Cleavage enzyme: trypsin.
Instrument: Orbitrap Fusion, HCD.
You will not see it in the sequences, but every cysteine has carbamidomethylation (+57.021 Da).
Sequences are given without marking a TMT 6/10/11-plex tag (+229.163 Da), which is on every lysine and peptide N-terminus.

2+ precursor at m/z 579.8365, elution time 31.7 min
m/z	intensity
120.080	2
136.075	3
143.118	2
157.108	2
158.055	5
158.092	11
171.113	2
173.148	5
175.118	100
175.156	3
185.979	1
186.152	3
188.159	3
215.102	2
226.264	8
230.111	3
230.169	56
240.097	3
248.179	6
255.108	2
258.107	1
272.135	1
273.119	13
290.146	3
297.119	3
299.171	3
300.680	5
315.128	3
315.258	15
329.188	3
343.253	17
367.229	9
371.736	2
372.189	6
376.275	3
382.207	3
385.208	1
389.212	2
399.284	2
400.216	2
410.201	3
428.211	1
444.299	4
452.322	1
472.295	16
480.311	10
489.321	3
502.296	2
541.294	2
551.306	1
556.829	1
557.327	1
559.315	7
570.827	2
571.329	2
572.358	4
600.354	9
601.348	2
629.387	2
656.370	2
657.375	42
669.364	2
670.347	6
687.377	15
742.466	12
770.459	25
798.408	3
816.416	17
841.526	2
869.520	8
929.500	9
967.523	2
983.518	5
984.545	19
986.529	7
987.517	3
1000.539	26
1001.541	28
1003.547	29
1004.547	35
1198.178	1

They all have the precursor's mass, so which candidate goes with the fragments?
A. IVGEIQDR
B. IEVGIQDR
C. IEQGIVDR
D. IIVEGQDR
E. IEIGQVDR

(C)
b and y ions matched in the spectrum: 6 for A, 8 for B, 14 for C, 6 for D and 10 for E.

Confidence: confident
Fragment annotation:
m/z 143.118: internal GI-CO
m/z 157.108: y1-H2O
m/z 158.092: y1-NH3
m/z 171.113: internal GI
m/z 175.118: y1
m/z 215.102: internal VD
m/z 230.111: internal EQ-CO
m/z 230.169: tag ion
m/z 240.097: internal EQ-H2O
m/z 258.107: internal EQ
m/z 272.135: y2-H2O
m/z 273.119: y2-NH3
m/z 290.146: y2
m/z 297.119: internal EQG-H2O
m/z 299.171: internal QGI
m/z 315.128: internal EQG
m/z 315.258: a1
m/z 343.253: b1
m/z 372.189: y3-NH3
m/z 385.208: internal GIVD
m/z 389.212: y3
m/z 428.211: internal EQGI
m/z 444.299: a2
m/z 472.295: b2
m/z 502.296: y4
m/z 559.315: y5
m/z 570.827: prec-H2O²⁺
m/z 571.329: prec-H2O²⁺+i
m/z 572.358: a3
m/z 600.354: b3
m/z 657.375: b4
m/z 669.364: y6-H2O
m/z 670.347: y6-NH3
m/z 687.377: y6
m/z 742.466: a5
m/z 770.459: b5
m/z 798.408: y7-H2O
m/z 816.416: y7
m/z 841.526: a6
m/z 869.520: b6
m/z 967.523: b7-NH3
m/z 984.545: b7